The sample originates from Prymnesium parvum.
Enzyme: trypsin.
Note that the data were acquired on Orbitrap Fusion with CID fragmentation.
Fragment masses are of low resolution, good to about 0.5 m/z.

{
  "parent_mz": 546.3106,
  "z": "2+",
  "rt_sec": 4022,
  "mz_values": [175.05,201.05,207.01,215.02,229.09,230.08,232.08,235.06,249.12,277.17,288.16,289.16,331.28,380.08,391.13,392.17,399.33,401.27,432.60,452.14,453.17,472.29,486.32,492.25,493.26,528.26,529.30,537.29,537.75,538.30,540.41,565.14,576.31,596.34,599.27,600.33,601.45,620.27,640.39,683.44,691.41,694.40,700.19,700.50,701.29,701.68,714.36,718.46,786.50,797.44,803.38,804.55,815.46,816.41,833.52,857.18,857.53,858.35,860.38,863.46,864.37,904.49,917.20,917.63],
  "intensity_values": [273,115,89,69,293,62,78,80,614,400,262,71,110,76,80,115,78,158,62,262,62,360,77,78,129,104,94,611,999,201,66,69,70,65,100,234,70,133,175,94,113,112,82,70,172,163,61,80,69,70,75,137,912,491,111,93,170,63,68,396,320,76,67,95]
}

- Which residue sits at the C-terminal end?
  R, arginine.

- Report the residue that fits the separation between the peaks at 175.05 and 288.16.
  Subtraction gives 113.11, which matches the residue mass of leucine or isoleucine (L/I) (113.08).

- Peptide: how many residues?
  Length: 9 residues.

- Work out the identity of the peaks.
  y1 +R 175.05 | y2 +I 288.16 | y3 +L 401.27 | y4 +A 472.29 | y5 +Q 600.33 | y6 +T 701.29 | y7 +N 815.46 | b2 +YL 277.17 | b3 +N 391.13 | b4 +T 492.25 | b5 +Q 620.27 | b6 +A 691.41 | b8 +LI 917.63 | y7-18 797.44 | b7-18 786.50 | a2 249.12 | prec-18^2 537.75 | y5 isotope 601.45 | y7 isotope 816.41

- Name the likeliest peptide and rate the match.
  {"YLNTQALIR": "99%"}

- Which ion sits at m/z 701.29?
  Ion y6 is the peak at m/z 701.29: the last 6 residues (TQALIR), charge 1+.

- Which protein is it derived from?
  Uncharacterized protein (AB1Y20_006444, A0AB34J1N8), residues 185 to 193.

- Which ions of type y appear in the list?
  y1, y2, y3, y4, y5, y6 and y7.